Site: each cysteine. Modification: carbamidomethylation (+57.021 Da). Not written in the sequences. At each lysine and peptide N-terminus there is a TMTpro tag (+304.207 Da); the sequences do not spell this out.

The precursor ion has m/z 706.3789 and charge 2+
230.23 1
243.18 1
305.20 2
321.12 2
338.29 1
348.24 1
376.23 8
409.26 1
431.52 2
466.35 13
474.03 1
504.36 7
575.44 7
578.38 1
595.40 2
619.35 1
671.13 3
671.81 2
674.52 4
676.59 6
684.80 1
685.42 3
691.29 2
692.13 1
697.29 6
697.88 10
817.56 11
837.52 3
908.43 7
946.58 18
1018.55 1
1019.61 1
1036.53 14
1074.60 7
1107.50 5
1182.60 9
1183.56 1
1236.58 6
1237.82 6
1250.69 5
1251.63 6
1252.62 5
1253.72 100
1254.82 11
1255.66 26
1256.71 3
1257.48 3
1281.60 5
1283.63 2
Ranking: {"AQAEIEQYR": "99%"}
Precursor mass error: +0.3 ppm
Intensity explained: 27%
Cleavages seen: 6 of 8
Source protein: V-type proton ATPase subunit G 1 (Atp6v1g1, Q9CR51)
Measured neutral mass: 1410.743 Da
Specificity: one end was not made by the enzyme
Peak identities: 376.23 is b1 | 466.35 is y3 | 504.36 is b2 | 575.44 is b3 | 817.56 is b5 | 837.52 is y6 | 908.43 is y7 | 946.58 is b6 | 1036.53 is y8 | 1074.60 is b7

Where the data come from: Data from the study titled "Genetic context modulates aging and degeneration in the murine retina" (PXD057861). Biological source: Mus musculus. Half retinas extracted in methanol:acetonitrile:water, protein pellets resolubilized, reduced, alkylated, trypsin digested, C18 cleaned, TMTpro 16-plex labelled with pooled carrier; nanoLC 180 min on Orbitrap Eclipse with FAIMS, SPS MS3 real-time search, positive mode. Cleaved with trypsin. Instrument and fragmentation method: Orbitrap Eclipse, CID. Expect fragment mass errors of up to 0.5 m/z.